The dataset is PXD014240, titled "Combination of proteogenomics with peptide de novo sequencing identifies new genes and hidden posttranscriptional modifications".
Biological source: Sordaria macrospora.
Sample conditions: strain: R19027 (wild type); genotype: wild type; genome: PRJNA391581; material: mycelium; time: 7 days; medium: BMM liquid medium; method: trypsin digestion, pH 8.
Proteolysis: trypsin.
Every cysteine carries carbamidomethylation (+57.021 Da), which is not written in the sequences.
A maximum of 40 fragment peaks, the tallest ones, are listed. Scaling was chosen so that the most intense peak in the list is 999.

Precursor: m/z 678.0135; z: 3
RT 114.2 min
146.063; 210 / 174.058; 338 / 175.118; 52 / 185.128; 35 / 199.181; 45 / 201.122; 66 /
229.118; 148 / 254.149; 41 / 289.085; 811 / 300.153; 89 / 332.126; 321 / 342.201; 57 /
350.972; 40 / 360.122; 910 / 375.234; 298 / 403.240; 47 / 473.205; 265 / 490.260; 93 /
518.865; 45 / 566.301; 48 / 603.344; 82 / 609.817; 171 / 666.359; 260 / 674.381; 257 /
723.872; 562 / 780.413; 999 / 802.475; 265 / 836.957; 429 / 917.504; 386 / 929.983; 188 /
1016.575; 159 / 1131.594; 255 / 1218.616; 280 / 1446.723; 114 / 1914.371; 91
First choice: [+42.0106]-MDAIIDLSDVDKALDLSR
Confidence: 99%
PTMs: acetylation on the N-terminus; Precursor error: -0.4 ppm; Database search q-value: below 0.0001; Organism: Sordaria macrospora; Precursor neutral mass: 2031.019 Da
What each peak is: 146.063 (a1) | 174.058 (b1) | 175.118 (y1) | 185.128 (int. AI) | 201.122 (int. LS) | 229.118 (int. ID) | 289.085 (b2) | 300.153 (int. DAI) | 332.126 (a3) | 342.201 (int. IID) | 360.122 (b3) | 375.234 (y3) | 473.205 (b4) | 490.260 (y4) | 566.301 (y10++) | 603.344 (y5) | 609.817 (y11++) | 666.359 (y12++) | 674.381 (y6) | 723.872 (y13++) | 780.413 (y14++) | 802.475 (y7) | 836.957 (y15++) | 917.504 (y8) | 929.983 (y17++) | 1016.575 (y9) | 1131.594 (y10) | 1218.616 (y11)